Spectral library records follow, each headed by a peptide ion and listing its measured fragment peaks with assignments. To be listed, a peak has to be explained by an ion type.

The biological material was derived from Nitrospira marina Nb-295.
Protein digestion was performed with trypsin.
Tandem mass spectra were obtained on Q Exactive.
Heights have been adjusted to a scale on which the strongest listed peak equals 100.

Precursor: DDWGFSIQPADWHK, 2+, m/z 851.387
<pre>
- 159.09 100 W immonium
- 201.12 5 internal SI
- 205.10 5 internal GF
- 235.11 6 internal FS
- 244.11 8 internal WG
- 266.16 6 y2-H2O
- 284.12 6 internal PAD
- 284.17 20 y2
- 324.14 5 internal WH
- 470.25 28 y3
- 474.16 45 b4
- 585.28 9 y4
- 607.26 20 internal PADWH
- 708.26 6 b6
- 735.36 8 y6-H2O
- 736.34 7 y6-NH3
- 753.36 94 y6
- 863.41 10 y7-H2O
- 864.40 46 y7-NH3
- 994.50 25 y8
- 1081.54 37 y9
- 1228.61 7 y10
- 1229.60 9 y10 isotope
- 1285.63 32 y11
</pre>
ID confidence: secure

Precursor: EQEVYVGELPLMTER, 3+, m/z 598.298
<pre>
- 158.09 3 y1-NH3
- 175.12 23 y1
- 183.15 27 internal LP-CO
- 187.07 9 internal GE
- 211.14 15 internal LP
- 235.14 4 internal VY-CO
- 240.10 17 b2-H2O
- 258.11 4 b2
- 263.14 7 internal VY
- 369.14 19 b3-H2O
- 373.70 15 y6^2
- 387.15 7 b3
- 405.21 7 y3
- 468.21 17 b4-H2O
- 486.22 6 b4
- 536.25 36 y4
- 649.33 22 y5
- 746.38 100 y6
</pre>
ID confidence: secure

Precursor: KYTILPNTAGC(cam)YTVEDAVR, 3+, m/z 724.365
<pre>
- 171.11 22 internal AV
- 175.12 26 y1
- 212.10 30 internal PN
- 295.14 27 internal PNT-H2O
- 313.15 25 internal PNT
- 345.22 54 y3
- 460.25 29 y4
- 506.30 9 b4
- 589.29 61 y5
- 591.38 10 a5
- 601.37 11 b5-H2O
- 619.38 58 b5
- 688.36 48 y6
- 789.41 100 y7
- 830.47 10 b7
- 952.47 56 y8
- 1169.52 55 y10
</pre>
ID confidence: secure